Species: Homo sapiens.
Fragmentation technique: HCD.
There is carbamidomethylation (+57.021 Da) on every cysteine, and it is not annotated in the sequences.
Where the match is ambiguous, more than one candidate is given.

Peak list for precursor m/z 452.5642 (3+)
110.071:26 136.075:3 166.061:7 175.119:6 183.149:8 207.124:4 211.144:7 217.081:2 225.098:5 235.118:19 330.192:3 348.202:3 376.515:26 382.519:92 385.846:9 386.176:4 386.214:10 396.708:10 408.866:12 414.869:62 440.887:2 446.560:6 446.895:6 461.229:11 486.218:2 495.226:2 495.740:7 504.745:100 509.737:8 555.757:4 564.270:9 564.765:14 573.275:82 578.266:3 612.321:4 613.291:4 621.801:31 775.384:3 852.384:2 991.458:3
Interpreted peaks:
m/z 175.119: y1 +R
m/z 386.214: y3 +PN
m/z 396.708: y6++ +YSR
m/z 461.229: y7++ +E
m/z 504.745: y8++ +S
m/z 573.275: y9++ +H
m/z 382.519: y9+++
m/z 621.801: y10++ +P
m/z 414.869: y10+++
m/z 211.144: b2 +LP
m/z 348.202: b3 +H
m/z 612.321: y5-NH3
m/z 775.384: y6-NH3
m/z 991.458: y8-NH3
m/z 495.740: y8-H2O++
m/z 564.765: y9-NH3++
m/z 613.291: y10-NH3++
m/z 330.192: b3-H2O
m/z 183.149: a2
m/z 446.560: prec-H2O+++
m/z 207.124: internal PH-CO
m/z 217.081: internal SE
m/z 225.098: internal HS
m/z 235.118: internal PH
m/z 110.071: imm H
m/z 136.075: imm Y
m/z 446.895: prec-H2O+++ isotope
Best candidate: LPHSEYSRPNR (confidence 99%)
Mods: none; Precursor error: -2.5 ppm; Explained intensity: 85%; Protein: WD repeat-containing protein 20 (WDR20, Q8TBZ3); Organism: Homo sapiens; Neutral mass: 1354.671 Da; Residues whose order the peaks leave open: Y6-R8, P9-N10